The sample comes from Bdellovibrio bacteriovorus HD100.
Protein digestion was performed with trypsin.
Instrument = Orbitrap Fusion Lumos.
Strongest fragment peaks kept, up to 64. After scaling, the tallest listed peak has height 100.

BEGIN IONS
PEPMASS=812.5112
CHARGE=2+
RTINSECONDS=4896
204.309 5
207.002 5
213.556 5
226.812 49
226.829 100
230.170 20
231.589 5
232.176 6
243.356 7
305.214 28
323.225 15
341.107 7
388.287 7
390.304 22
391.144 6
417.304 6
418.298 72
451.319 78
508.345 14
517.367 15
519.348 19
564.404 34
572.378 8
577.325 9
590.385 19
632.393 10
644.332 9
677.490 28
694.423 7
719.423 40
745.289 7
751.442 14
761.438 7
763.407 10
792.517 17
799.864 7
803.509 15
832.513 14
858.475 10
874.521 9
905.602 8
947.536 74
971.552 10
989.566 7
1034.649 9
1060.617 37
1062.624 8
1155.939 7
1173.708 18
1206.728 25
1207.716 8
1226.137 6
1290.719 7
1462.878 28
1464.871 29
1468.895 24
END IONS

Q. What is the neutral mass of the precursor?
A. It comes to 1623.008 Da, via (m/z − 1.00728) × 2.

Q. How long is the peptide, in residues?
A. Peptide length = 9 residues.

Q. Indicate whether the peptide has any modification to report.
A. Yes, modified as follows: a TMTpro tag on the N-terminus and a TMTpro tag on K9.

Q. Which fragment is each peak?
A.
y1 +K[TMTpro]	451.319
y2 +I	564.404
y3 +I	677.490
y4 +D	792.517
y5 +I	905.602
y6 +E	1034.649
y8 +TA	1206.728
b1 +[TMTpro]-I	418.298
b2 +T	519.348
b3 +A	590.385
b4 +E	719.423
b5 +I	832.513
b6 +D	947.536
b7 +I	1060.617
b8 +I	1173.708
b3-H2O	572.378
a1	390.304
precursor-H2O(2+)	803.509
whole tag	305.214

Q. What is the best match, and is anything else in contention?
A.
- [TMTpro]-ITAEIDIIK[TMTpro] | 0.99

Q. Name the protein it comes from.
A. Uncharacterized protein (Bd1924, Q6MLT1), residues 103 to 111.

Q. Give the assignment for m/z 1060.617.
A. m/z 1060.617 is identified as b7, representing the first 7 residues (ITAEIDI), charge 1+.

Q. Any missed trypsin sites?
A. No site was missed.